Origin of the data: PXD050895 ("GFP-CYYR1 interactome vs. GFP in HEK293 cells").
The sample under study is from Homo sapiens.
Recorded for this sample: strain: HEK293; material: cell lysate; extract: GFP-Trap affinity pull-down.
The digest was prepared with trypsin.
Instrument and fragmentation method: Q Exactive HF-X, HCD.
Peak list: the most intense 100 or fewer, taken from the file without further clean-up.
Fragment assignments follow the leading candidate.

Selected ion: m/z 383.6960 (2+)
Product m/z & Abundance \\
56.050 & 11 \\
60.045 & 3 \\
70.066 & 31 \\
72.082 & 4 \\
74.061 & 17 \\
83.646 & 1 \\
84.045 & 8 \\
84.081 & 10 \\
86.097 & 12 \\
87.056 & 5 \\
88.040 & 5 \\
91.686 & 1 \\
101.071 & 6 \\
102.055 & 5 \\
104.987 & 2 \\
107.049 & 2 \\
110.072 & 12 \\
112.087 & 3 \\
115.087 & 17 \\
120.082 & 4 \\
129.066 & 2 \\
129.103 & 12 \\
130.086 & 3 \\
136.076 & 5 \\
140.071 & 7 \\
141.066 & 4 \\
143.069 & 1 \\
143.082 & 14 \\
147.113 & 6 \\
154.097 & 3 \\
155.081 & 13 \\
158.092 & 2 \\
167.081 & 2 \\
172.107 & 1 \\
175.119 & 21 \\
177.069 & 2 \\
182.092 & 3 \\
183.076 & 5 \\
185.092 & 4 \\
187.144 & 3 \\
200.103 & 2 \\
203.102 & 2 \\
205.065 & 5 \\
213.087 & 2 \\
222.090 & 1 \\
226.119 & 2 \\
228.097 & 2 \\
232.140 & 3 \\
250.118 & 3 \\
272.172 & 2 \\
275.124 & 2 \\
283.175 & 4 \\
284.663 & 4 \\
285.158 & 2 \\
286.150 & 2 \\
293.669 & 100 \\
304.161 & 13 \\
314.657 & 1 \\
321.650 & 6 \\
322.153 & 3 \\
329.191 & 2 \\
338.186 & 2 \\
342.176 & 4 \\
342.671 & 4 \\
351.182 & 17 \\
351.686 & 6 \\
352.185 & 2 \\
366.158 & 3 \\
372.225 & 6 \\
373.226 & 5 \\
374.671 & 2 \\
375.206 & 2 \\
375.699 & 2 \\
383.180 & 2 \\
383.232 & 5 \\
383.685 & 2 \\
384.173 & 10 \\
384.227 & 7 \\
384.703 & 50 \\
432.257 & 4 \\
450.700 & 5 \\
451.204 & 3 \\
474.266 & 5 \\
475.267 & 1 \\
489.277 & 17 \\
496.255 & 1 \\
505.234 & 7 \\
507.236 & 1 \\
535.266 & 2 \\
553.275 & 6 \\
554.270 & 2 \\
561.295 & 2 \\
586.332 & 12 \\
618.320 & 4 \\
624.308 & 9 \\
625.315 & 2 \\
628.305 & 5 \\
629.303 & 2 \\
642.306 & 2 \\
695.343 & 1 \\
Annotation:
y1 +R: 175.12
y2 +Y: 338.19
y4 +SA: 496.26
y5 +G: 553.28
y6 +A: 624.31
y7 +A: 695.34
b2 +AA: 143.08
y1-NH3: 158.09
y5-H2O: 535.27
a2: 115.09
imm. S: 60.05
imm. R-NH3: 112.09
imm. Y: 136.08
y6+i: 625.32
Candidates:
* AAAGSAYR	90%
Modified residues: none; Calculated monoisotopic mass: 765.3770 Da; Precursor error: +0.6 ppm; Observed mass: 765.377 Da; Residues the ladder does not order: S5-A6